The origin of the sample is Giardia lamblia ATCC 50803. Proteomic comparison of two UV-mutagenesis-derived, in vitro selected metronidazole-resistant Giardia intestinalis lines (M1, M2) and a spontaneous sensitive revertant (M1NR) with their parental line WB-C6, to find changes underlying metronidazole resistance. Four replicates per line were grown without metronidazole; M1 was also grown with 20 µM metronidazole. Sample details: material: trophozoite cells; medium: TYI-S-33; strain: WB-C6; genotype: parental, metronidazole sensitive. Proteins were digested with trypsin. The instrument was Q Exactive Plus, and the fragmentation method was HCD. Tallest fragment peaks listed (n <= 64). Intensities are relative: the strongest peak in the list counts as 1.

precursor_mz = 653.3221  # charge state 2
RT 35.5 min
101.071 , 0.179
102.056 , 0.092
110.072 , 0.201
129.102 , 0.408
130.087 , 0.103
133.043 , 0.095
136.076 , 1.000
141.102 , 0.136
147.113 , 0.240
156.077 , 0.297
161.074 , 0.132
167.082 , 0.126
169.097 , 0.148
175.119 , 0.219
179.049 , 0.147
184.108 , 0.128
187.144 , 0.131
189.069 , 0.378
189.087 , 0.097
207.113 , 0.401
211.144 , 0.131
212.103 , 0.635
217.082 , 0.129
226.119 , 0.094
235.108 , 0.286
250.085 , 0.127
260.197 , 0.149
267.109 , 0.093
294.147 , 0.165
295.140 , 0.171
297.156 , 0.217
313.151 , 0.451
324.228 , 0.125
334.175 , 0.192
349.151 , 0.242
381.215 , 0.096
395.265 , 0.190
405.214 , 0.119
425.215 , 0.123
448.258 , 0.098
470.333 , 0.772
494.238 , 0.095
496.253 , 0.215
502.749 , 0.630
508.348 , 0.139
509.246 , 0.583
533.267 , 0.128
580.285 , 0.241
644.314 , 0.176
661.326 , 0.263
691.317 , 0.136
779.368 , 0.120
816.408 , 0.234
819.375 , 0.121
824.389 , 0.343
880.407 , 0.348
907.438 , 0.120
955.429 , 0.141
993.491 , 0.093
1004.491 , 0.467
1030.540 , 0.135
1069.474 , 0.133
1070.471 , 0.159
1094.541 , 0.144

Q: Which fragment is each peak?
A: y1 (147.113), y2 (294.147), y6 (779.368), y7 (880.407), y8 (993.491), y9 (1094.541), b2 (212.103), b3 (313.151), y1-H2O (129.102), y1-NH3 (130.087), y7-CH4SO (816.408), y9-CH4SO (1030.540), b3-H2O (295.140), a2 (184.108), prec-H2O++ (644.314), immonium E (102.056)

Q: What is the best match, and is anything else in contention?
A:
  PNTITEENLM[Oxidation]K (confidence 95%)
Another precursor seems to contribute: GMIPAQQAPQQH (2+), giving y1 (156.077), b2 (189.069), y4 (509.246), y5 (580.285), y8 (907.438), y9 (1004.491)